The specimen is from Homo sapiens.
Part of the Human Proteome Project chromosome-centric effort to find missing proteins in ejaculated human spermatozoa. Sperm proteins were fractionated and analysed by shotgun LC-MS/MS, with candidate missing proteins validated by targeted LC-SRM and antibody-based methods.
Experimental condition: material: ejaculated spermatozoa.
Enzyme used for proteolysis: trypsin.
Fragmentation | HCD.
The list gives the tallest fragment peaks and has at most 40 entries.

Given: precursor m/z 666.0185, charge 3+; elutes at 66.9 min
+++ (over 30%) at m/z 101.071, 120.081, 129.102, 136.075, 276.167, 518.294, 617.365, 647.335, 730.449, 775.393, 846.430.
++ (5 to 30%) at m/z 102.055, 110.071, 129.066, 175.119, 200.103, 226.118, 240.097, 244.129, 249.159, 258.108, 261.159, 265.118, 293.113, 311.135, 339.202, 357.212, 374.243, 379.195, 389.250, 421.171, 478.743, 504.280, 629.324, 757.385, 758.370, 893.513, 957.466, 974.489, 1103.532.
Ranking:
- DKIFLLYEQAQEEITR (prob. 99%)
Molecular formula: C90H142N22O29
Calculated mass: 1995.0313 Da
Precursor error: +1.2 ppm
Source protein: Testis-specific gene 10 protein (TSGA10, Q9BZW7)
Position in protein: 62-77
Organism: Homo sapiens
Neutral mass: 1995.034 Da
Residues the ladder does not order: D1-K2
Marked peaks:
101.07: Imm-Q
102.06: Imm-E
120.08: Imm-F
136.08: Imm-Y
175.12: y1
200.10: internal QA
226.12: b2-18
240.10: internal EQ-18
244.13: b2
258.11: internal EQ
261.16: internal IF
265.12: internal YE-28
276.17: y2
293.11: internal YE
339.20: b3-18
357.21: b3
374.24: internal IFL
379.20: y6-18^2+
389.25: y3
421.17: internal YEQ
478.74: y8-18^2+
504.28: b4
518.29: y4
617.37: b5
629.32: y5-18
647.34: y5
730.45: b6
757.39: y6-18
758.37: y6-17
775.39: y6
846.43: y7
893.51: b7
957.47: y8-17
974.49: y8
1103.53: y9